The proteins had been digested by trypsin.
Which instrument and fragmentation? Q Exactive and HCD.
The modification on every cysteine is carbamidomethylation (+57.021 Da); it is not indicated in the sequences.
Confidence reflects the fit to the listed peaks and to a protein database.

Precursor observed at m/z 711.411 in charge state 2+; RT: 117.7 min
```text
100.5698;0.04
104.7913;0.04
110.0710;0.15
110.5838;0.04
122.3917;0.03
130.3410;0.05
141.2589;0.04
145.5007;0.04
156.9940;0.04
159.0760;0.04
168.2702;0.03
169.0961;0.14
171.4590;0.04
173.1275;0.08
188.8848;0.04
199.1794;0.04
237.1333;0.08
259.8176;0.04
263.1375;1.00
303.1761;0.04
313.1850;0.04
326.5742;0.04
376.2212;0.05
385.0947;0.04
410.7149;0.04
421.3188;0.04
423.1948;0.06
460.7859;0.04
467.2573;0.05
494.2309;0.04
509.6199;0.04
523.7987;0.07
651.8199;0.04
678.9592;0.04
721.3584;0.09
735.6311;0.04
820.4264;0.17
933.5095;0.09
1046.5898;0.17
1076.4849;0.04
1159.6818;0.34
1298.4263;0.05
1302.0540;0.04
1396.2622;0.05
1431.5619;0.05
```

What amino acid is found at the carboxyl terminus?
Phenylalanine (F)

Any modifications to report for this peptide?
None.

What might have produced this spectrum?
1) VHGELGQVLLLPF (confidence 99%)

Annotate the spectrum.
263.1375 y2, 376.2212 y3, 237.1333 b2, 423.1948 b4, 721.3584 b7, 820.4264 b8, 410.7149 b8++, 933.5095 b9, 467.2573 b9++, 1046.5898 b10, 523.7987 b10++, 1159.6818 b11, 110.0710 H immonium